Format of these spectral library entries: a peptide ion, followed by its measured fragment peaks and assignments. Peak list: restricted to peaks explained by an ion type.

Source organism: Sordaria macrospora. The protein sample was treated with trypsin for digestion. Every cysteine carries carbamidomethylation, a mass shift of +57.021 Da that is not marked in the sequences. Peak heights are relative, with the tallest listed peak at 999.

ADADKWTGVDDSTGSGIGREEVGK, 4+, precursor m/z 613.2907
187.071 366 b2
204.134 390 y2
231.060 117 int DD
303.202 217 y3
774.418 359 y7
827.366 185 b8-H2O
845.379 689 b8
944.510 194 y9
1031.544 217 y10
1088.573 999 y11
1189.613 463 y12
1276.646 619 y13
1391.674 511 y14
1506.701 984 y15
1662.791 284 y17
1745.812 216 y18-H2O
1763.838 237 y18
1949.923 284 y19
Confidence in the match: 99%

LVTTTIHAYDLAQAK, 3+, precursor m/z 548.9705
129.102 158 y1-H2O
130.086 81 y1-NH3
136.076 48 imm. Y
147.113 99 y1
185.165 999 a2
209.103 62 int HA
213.159 253 b2
218.150 147 y2
329.181 75 y3-NH3
346.209 54 y3
417.243 88 y4
530.329 153 y5
645.360 89 y6
666.350 69 y12^2
808.419 285 y7
879.460 482 y8
1016.516 856 y9
1129.604 77 y10
1230.640 165 y11
1432.741 499 y13
1531.808 87 y14
Confidence in the match: 99%

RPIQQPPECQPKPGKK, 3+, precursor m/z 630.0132
130.085 104 y1-NH3
133.043 33 imm. C(cam)
147.113 134 y1
226.155 183 int PK
248.155 29 b4^2
254.161 53 b2
283.177 166 int KPG
289.096 25 int CQ
324.155 56 int PPE
367.246 69 b3
411.270 26 y4-H2O
429.282 317 y4
495.304 233 b4
595.367 203 a5
612.242 43 int PPECQ
623.364 999 b5
624.827 25 y11-NH3^2
633.340 74 y11^2
654.430 356 y6
720.413 96 b6
765.462 56 y7-NH3
929.492 29 b8-NH3
942.518 138 y8
946.510 206 b8
1106.528 50 b9
1168.606 213 y10
1234.584 97 b10
Confidence in the match: 99%

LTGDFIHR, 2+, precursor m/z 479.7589
74.061 58 imm. T
86.097 999 imm. L/I
110.071 37 imm. H
120.081 49 imm. F
131.082 18 int TG-CO
159.076 34 int TG
175.119 253 y1
187.144 448 a2
197.129 47 b2-H2O
215.139 225 b2
254.149 26 b3-H2O
274.103 80 int TGD
286.668 22 y4^2
295.151 43 y2-NH3
312.177 184 y2
320.123 16 int GDF
344.183 17 y5^2
372.694 55 y6^2
387.186 28 b4
414.210 17 y7-H2O^2
421.172 15 int TGDF
423.217 109 y7^2
425.261 149 y3
470.750 15 p-H2O^2
534.255 16 b5
572.330 368 y4
687.356 102 y5
727.353 27 y6-NH3
744.377 710 y6
827.410 19 y7-H2O
845.430 353 y7
Confidence in the match: 99%